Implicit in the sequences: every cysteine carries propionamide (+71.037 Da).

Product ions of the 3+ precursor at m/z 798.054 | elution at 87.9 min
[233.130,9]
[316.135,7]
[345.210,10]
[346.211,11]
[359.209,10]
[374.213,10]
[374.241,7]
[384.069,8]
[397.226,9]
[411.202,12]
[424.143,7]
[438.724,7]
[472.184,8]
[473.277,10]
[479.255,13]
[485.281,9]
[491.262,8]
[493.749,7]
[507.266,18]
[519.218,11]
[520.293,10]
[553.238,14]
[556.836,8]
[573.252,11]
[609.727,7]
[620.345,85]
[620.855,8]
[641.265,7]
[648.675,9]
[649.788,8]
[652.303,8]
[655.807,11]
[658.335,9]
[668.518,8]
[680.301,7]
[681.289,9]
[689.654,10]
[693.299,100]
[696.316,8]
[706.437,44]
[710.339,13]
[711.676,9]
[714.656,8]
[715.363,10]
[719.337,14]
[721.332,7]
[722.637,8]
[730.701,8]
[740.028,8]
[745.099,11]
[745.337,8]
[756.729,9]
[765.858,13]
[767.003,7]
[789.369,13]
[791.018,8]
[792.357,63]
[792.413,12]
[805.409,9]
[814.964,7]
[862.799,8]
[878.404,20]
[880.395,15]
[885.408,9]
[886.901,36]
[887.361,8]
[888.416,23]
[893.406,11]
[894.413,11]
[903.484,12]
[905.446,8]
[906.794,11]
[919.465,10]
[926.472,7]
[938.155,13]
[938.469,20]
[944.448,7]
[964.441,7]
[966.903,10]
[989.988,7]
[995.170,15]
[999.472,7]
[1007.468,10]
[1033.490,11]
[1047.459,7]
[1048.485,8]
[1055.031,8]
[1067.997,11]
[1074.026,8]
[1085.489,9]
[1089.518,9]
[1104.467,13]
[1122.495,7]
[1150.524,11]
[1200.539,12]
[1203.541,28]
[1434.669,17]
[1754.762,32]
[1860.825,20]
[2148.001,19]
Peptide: VFPYIPWGPDVNNTVCTNER (confidence 90%)
Mods: only the fixed ones; Monoisotopic mass: 2391.1318 Da; Intensity explained: 35%; Bond coverage: 7 of 19; From protein: Mitochondrial Rho GTPase 1 (RHOT1, Q8IXI2); Protein positions: 335-354; Taxon: Homo sapiens; Residues the ladder does not order: V1-Y4, P6-W7, G8-N12, C16-R20
Peak assignments: {"397.226": "internal IPW", "507.266": "b(4)", "553.238": "internal PWGPD", "620.345": "b(5)", "693.299": "y(5)", "745.337": "y(13)++", "792.357": "y(6)", "878.404": "y(15)-NH3++", "886.901": "y(15)++", "893.406": "y(7)", "894.413": "y(7) 13C", "903.484": "b(7)", "1007.468": "y(8)", "1104.467": "y(9)-NH3", "1203.541": "y(10)-NH3", "1754.762": "y(15)-H2O"}

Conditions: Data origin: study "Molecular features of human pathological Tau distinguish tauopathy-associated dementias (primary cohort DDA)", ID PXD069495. Biological source: Homo sapiens. Sample details: material: cerebral cortex; clinical group: chronic traumatic encephalopathy; extract: sarkosyl-insoluble fraction. The proteins were cleaved with trypsin. What were the spectra measured on? timsTOF Pro.